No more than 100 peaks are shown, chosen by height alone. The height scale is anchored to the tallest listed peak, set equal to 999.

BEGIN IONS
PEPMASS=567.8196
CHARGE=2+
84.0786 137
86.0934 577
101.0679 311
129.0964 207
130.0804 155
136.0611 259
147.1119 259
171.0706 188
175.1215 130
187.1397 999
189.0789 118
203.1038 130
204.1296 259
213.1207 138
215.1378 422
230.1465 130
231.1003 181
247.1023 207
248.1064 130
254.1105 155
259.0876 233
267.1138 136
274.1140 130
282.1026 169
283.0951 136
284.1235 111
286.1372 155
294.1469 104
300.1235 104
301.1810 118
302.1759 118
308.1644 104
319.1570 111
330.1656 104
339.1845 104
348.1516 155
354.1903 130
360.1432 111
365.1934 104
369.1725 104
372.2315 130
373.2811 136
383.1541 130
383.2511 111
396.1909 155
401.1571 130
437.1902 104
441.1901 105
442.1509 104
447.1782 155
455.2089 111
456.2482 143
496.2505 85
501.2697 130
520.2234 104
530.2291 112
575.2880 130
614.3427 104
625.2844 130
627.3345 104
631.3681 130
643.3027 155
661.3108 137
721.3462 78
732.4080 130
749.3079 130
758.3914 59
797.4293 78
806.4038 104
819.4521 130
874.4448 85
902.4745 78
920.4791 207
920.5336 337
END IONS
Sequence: TITSTEELLK
Reliability: very likely
Share of listed intensity explained: 27%
Cleavages seen: 6 of 9
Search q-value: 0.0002
Residues whose order the peaks leave open: T1-I2
Peak assignments: imm. L/I (86.0934), y1 (147.1119), a2 (187.1397), b2 (215.1378), y3 (373.2811), y5-NH3 (614.3427), y5 (631.3681), y6 (732.4080), y7 (819.4521), y8-H2O (902.4745), y8 (920.4791)

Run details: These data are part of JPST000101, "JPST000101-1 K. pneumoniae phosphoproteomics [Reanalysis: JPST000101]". Sample organism: Klebsiella pneumoniae. Recorded for this sample: extract: phosphopeptide enrichment. The proteins underwent trypsin digestion. MS used: TripleTOF 5600.